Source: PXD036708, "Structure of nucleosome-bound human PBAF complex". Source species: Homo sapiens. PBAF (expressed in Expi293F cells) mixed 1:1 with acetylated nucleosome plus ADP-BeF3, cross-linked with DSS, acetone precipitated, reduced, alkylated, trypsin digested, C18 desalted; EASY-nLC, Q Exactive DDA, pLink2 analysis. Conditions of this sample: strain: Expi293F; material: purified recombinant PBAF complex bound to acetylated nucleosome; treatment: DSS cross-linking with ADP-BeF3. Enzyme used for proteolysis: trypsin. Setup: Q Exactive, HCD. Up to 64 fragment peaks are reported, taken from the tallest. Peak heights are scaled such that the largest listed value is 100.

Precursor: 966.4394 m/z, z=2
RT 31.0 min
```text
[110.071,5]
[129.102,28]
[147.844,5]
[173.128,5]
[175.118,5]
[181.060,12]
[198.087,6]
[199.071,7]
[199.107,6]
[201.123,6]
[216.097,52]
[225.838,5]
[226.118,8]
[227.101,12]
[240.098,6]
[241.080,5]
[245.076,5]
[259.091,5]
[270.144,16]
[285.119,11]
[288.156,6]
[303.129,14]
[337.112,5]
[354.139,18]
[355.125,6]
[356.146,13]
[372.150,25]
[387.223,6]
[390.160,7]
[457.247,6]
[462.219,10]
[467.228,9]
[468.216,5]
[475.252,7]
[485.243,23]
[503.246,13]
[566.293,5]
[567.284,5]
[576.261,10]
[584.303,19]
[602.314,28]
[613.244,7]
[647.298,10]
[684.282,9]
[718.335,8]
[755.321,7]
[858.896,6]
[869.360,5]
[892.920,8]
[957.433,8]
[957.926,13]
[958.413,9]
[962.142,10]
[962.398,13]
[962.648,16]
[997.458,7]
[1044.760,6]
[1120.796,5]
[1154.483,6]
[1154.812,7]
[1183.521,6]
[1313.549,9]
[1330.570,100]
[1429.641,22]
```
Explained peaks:
mz,ion
462.219,y(4)
576.261,y(5)
647.298,y(6)
718.335,y(7)
1330.570,y(12)
1429.641,y(13)
858.896,y(16)++
216.097,b(2)
303.129,b(3)
390.160,b(4)
503.246,b(5)
602.314,b(6)
892.920,b(17)++
259.091,y(2)-H2O
958.413,y(9)-NH3
1313.549,y(12)-NH3
198.087,b(2)-H2O
199.071,b(2)-NH3
285.119,b(3)-H2O
372.150,b(4)-H2O
584.303,b(6)-H2O
475.252,a(5)
957.926,precursor-NH3++
173.128,int(SI-CO)
199.107,int(PE-CO)
201.123,int(SI)
227.101,int(PE)
270.144,int(SSI-H2O)
288.156,int(SSI)
356.146,int(PEE)
387.223,int(SSIV)
613.244,int(PEEEQ)
684.282,int(PEEEQA)
Potential peptides:
1. SQSSIVPEEEQAANKGEE: near certain, 99%
Mods: none; Chemical formula: C78H126N22O35; Explained intensity: 65%; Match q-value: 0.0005; Termini: one end was not made by the enzyme; Residues whose order the peaks leave open: S1-Q2, P7-Q11, K15-E17